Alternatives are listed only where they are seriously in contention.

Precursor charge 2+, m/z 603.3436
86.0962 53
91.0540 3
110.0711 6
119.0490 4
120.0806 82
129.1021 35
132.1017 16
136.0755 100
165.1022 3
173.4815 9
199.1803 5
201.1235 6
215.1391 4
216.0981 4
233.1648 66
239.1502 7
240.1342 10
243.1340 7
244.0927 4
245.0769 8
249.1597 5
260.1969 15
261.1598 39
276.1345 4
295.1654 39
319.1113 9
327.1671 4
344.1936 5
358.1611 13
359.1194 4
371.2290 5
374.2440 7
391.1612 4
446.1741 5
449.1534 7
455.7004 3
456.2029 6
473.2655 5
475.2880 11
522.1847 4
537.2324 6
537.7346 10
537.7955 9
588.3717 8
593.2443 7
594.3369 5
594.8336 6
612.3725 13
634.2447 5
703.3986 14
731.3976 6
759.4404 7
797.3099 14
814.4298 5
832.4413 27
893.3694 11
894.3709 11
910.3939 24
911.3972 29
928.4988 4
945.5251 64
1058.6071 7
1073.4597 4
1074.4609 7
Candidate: FLLEDLSQKL
Chance of being right: 0.99
Calculated mass: 1204.6703 Da; Precursor mass error: +1.9 ppm; Share of listed intensity explained: 54%; Backbone bonds with an ion: 8 of 9; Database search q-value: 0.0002; Protein: Fanconi anemia group D2 protein (FANCD2, Q9BXW9); Residues: 967-976; Taxon: Homo sapiens; Neutral mass: 1204.673 Da
Annotation: imm(L/I) 86.0962, imm(F) 120.0806, y1 132.1017, int(LS) 201.1235, int(LE-CO) 215.1391, int(SQ) 216.0981, a2 233.1648, int(LE) 243.1340, int(ED) 245.0769, y2 260.1969, b2 261.1598, int(SQK) 344.1936, int(LED) 358.1611, y3-NH3 371.2290, b3 374.2440, y8²⁺ 473.2655, y4 475.2880, b9²⁺ 537.7955, y5 588.3717, prec-H2O²⁺ 594.3369, prec-NH3²⁺ 594.8336, y6 703.3986, b6 731.3976, y7-H2O 814.4298, y7 832.4413, y8-NH3 928.4988, y8 945.5251, y9 1058.6071

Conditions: The sample comes from Homo sapiens. Sample conditions: run type: fraction series; strain: SK-N-MC expressing HLA-A*02:01; material: cells; health: Ewing sarcoma; treatment: interferon gamma; dose: 100 IU/mL; time: 24 h; extract: HLA class I peptides (bb7.2 immunoprecipitation); fraction: 6. Enzyme: none (no digestion step). Spectra were recorded on Orbitrap Fusion using HCD fragmentation.